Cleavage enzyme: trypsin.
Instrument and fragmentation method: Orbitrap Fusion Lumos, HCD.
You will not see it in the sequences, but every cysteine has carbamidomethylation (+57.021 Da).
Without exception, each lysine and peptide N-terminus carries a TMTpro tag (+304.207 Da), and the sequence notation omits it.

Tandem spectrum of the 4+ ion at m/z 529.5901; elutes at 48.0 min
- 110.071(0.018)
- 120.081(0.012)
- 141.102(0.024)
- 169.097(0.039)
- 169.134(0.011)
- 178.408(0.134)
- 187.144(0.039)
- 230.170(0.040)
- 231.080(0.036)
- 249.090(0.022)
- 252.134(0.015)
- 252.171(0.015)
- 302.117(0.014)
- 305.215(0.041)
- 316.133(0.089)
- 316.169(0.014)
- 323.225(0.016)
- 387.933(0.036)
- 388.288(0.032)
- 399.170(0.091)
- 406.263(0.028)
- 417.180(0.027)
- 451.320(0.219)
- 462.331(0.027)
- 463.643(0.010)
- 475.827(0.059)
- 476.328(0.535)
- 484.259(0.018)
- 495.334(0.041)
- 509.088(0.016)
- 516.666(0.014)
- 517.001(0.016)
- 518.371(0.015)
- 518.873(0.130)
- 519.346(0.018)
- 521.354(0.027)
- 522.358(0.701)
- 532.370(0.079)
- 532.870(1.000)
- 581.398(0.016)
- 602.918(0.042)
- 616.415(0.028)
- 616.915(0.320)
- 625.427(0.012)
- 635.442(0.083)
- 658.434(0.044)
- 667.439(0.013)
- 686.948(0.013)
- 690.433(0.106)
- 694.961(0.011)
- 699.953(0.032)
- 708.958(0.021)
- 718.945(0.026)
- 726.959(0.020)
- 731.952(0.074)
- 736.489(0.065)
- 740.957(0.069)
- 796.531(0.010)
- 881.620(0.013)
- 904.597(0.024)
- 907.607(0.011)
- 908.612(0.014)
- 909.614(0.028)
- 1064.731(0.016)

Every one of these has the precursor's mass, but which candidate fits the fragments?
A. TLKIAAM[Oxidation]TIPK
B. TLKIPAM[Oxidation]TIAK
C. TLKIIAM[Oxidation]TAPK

Answer: B
The matched b and y ions number 6 for A, 13 for B and 6 for C.

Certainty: 99%
What each peak is:
  451.320 y1
  522.358 y2
  635.442 y3
  736.489 y4
  406.263 b1
  519.346 b2
  476.328 b3²⁺
  1064.731 b4
  532.870 b4²⁺
  581.398 b5²⁺
  616.915 b6²⁺
  690.433 b7²⁺
  740.957 b8²⁺
  731.952 b8-H2O²⁺
  141.102 int. PA-CO
  169.097 int. PA
  231.080 int. M[Oxidation]T-H2O
  249.090 int. M[Oxidation]T
  316.133 int. PAM[Oxidation]
  417.180 int. PAM[Oxidation]T
  305.215 whole tag